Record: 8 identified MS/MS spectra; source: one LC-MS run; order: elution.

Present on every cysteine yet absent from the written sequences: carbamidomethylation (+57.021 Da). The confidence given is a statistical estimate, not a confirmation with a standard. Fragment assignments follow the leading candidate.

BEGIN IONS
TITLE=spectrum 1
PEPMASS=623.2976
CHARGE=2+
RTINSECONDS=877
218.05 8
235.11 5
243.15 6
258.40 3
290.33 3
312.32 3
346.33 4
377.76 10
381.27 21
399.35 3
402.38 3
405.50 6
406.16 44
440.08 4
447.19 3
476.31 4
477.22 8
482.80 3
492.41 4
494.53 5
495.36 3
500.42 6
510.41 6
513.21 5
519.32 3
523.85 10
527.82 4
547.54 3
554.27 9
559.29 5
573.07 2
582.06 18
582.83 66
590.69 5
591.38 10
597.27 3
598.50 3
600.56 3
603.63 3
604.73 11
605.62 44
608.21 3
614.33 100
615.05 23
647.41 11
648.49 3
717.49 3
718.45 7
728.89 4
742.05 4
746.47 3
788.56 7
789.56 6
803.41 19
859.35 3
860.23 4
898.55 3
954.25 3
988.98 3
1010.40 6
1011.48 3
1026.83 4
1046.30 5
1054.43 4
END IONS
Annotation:
y2 +HR 312.32
y3 +S 399.35
y5 +M[+15.9949]T 647.41
y7 +GV 803.41
y9++ +GW 523.85
y3-H2O 381.27
prec-H2O++ 614.33
y5 13C 648.49
Candidates:
1) QAGWGVM[+15.9949]TSHR - 0.99
Precursor error: +6.9 ppm
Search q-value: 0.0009
Residues the ladder does not order: Q1-A2, G3-W4, G5-V6, M7-T8, H10-R11

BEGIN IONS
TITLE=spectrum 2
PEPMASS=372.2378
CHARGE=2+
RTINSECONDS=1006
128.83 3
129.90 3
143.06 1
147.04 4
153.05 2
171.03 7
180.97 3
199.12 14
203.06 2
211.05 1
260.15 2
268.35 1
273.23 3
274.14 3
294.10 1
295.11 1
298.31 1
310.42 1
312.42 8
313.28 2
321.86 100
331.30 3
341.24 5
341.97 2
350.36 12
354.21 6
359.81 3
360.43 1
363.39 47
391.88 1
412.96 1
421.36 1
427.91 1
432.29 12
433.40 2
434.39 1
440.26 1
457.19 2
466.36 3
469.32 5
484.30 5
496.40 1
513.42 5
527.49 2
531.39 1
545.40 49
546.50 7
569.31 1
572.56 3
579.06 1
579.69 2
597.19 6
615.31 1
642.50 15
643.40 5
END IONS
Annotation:
y1 +K 147.04
y2 +I 260.15
y3 +A 331.30
y4 +T 432.29
y5 +L 545.40
y5++ 273.23
y6 +P 642.50
y6++ 321.86
b2 +TP 199.12
b5 +LTA 484.30
b5-H2O 466.36
prec-H2O++ 363.39
y4 13C 433.40
y5 13C 546.50
y6 13C 643.40
Candidates:
1) TPLTAIK - 0.99
Precursor error: +2.9 ppm
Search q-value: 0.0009
Residues the ladder does not order: none

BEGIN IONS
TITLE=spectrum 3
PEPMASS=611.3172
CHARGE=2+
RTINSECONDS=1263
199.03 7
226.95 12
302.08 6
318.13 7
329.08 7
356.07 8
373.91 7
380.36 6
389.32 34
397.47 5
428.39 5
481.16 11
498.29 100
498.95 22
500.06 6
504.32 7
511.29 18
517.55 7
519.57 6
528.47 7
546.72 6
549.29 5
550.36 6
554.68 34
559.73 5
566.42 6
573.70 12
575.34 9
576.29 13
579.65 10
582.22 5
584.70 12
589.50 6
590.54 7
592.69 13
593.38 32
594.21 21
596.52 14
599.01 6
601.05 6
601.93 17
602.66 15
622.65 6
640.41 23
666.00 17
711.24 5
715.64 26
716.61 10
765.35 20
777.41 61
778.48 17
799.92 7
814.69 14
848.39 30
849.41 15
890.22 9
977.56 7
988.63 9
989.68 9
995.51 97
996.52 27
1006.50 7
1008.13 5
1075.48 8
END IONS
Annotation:
y5 511.29
y6 +E 640.41
y7 +H 777.41
y7++ 389.32
y8 +A 848.39
y9 +F 995.51
y9++ 498.29
y10++ +L 554.68
b9 988.63
b10 +S 1075.48
y9-H2O 977.56
prec-H2O++ 602.66
y7 13C 778.48
y8 13C 849.41
y9 13C 996.52
Candidates:
1) ILFAHEGGYSK - 0.99
Precursor error: +0.7 ppm
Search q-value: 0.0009
Residues the ladder does not order: G7-Y9

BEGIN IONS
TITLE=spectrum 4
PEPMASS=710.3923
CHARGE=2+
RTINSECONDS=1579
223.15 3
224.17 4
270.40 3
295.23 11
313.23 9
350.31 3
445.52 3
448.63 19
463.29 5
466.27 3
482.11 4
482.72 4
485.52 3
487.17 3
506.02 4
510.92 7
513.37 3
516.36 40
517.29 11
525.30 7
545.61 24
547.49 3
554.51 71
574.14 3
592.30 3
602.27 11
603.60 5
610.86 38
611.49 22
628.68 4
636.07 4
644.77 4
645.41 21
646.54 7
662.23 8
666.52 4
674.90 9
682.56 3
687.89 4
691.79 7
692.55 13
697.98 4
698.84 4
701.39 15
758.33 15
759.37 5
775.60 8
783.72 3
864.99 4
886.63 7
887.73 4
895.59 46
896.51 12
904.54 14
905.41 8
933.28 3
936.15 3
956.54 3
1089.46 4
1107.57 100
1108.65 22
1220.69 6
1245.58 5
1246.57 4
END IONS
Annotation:
y4 516.36
y5 +E 645.41
y6 +I 758.33
y7 +H 895.59
y7++ 448.63
y9 +PD 1107.57
y9++ 554.51
y10 +L 1220.69
y10++ 610.86
y11++ +K 674.90
b3 +AKL 313.23
b5 +PD 525.30
b7 +HI 775.60
b8 +E 904.54
b11 +PMI 1245.58
y9-H2O++ 545.61
b3-H2O 295.23
b8-H2O 886.63
prec-H2O++ 701.39
y4 13C 517.29
y5 13C 646.54
y6 13C 759.37
b8-H2O 13C 887.73
y7 13C 896.51
b8 13C 905.41
y9 13C 1108.65
b11 13C 1246.57
Candidates:
1) AKLPDHIEPMIR - 0.99
Precursor error: -0.3 ppm
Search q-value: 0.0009
Residues the ladder does not order: P4-D5, P9-I11

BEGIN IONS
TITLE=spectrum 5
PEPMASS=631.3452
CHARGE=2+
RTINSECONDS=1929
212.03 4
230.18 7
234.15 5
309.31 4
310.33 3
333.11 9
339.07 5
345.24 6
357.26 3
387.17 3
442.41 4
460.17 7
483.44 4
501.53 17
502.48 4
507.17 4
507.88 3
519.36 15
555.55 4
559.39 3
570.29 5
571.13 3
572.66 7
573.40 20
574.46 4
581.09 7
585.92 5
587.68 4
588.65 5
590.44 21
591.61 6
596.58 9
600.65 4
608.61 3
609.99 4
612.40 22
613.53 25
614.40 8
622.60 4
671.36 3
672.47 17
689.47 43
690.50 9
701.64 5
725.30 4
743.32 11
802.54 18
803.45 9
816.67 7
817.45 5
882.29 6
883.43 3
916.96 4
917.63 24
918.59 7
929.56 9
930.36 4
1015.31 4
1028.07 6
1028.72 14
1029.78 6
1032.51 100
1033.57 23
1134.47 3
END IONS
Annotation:
y2 +SK 234.15
y3 +V 333.11
y4 +W 519.36
y5 +A 590.44
y6 +V 689.47
y7 +I 802.54
y8 +D 917.63
y9 +D 1032.51
b2 +TK 230.18
b3 +D 345.24
b4 +D 460.17
b5 +I 573.40
b6 +V 672.47
b7 +A 743.32
b8 +W 929.56
b9 +V 1028.72
y6-H2O 671.36
b4-H2O 442.41
b5 13C 574.46
y5 13C 591.61
y6 13C 690.50
y7 13C 803.45
y8 13C 918.59
b8 13C 930.36
b9 13C 1029.78
y9 13C 1033.57
Candidates:
1) TKDDIVAWVSK - 0.99
Precursor error: +3.5 ppm
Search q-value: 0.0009
Residues the ladder does not order: T1-K2, S10-K11

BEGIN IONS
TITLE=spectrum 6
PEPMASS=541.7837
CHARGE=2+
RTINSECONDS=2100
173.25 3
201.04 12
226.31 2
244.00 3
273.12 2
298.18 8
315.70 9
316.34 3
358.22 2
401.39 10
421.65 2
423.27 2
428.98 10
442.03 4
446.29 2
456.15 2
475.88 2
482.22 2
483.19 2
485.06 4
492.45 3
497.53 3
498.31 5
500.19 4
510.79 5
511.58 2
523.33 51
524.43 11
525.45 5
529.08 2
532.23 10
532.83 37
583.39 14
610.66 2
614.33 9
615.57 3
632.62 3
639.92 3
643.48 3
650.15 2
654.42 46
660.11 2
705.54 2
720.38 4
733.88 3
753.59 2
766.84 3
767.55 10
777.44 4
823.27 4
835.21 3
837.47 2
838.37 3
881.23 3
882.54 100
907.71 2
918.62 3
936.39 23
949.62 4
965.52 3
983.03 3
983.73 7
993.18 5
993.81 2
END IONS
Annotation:
y3 +YIK 423.27
y4 +C 583.39
y5 +A 654.42
y6 +L 767.55
y7 +D 882.54
b2 +VT 201.04
b4 +DL 428.98
b5 +A 500.19
b6 +C 660.11
b7 +Y 823.27
b8 +I 936.39
b3-H2O 298.18
b5-H2O 482.22
prec-H2O++ 532.83
Candidates:
1) VTDLACYIK - 0.99
Precursor error: +4.7 ppm
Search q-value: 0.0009
Residues the ladder does not order: V1-T2

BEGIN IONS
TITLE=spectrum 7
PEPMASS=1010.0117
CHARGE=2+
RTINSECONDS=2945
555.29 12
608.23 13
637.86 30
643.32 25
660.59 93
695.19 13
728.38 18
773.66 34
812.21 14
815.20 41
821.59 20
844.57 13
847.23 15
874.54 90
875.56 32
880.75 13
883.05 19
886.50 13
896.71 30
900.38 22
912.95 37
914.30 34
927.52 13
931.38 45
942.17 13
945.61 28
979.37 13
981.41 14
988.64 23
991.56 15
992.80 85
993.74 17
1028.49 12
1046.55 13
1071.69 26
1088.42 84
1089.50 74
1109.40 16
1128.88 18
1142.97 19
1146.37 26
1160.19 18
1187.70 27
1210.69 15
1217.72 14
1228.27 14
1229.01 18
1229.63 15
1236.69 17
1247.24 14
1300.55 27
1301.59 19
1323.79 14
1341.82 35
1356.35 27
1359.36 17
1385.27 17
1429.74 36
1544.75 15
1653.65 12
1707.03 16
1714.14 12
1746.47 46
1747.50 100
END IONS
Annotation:
y6 660.59
y7 +L 773.66
y8 +T 874.54
y10 +TL 1088.42
y11 +V 1187.70
y12 +I 1300.55
y13 +E 1429.74
y15 +YN 1707.03
b8 931.38
y6-NH3 643.32
b8-NH3 914.30
b11-NH3 1229.63
b12-H2O 1341.82
y8 13C 875.56
y12 13C 1301.59
Candidates:
1) SPQYNEIVTLTLGNGEQR - 0.90
Precursor error: +1.0 ppm
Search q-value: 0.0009
Residues the ladder does not order: S1-Q3, Y4-N5, T9-L10, G13-R18

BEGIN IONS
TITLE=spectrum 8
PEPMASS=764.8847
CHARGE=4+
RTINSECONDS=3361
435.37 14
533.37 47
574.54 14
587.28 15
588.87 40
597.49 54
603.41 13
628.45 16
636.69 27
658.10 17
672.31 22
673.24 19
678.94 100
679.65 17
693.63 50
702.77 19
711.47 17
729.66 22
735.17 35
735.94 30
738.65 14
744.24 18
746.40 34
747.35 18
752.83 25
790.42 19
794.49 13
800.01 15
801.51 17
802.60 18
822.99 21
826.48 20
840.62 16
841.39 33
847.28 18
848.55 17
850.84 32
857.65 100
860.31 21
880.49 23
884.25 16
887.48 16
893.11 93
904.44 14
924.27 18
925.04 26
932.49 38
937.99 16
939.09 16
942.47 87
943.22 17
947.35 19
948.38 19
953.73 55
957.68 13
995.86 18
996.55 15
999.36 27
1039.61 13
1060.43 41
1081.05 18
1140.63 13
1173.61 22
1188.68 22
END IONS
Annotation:
y4 603.41
y8++ 533.37
y10++ +YQ 678.94
y13++ +DEI 857.65
y14++ +A 893.11
y15++ +V 942.47
y16++ +I 999.36
b8 860.31
b10 +EA 1060.43
b11 +I 1173.61
b11++ 587.28
b13++ +VA 672.31
b15++ +DE 794.49
b16++ +I 850.84
b17++ +Y 932.49
b18++ +Q 996.55
b7-H2O 711.47
Candidates:
1) KVVTDADMEAIVADEIYQPEHVWELR - 0.99
Precursor error: +4.4 ppm
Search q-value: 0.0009
Residues the ladder does not order: K1-M8, E9-A10, D14-E15, P19-V22, W23-R26

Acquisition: The sample: organism: Thraustochytrium sp; strain: ATCC 26185; material: cells; treatment: NaCl 0 g/L. The protease used was trypsin. Precursors were fragmented using CID. Fragment tolerance: 0.5 m/z.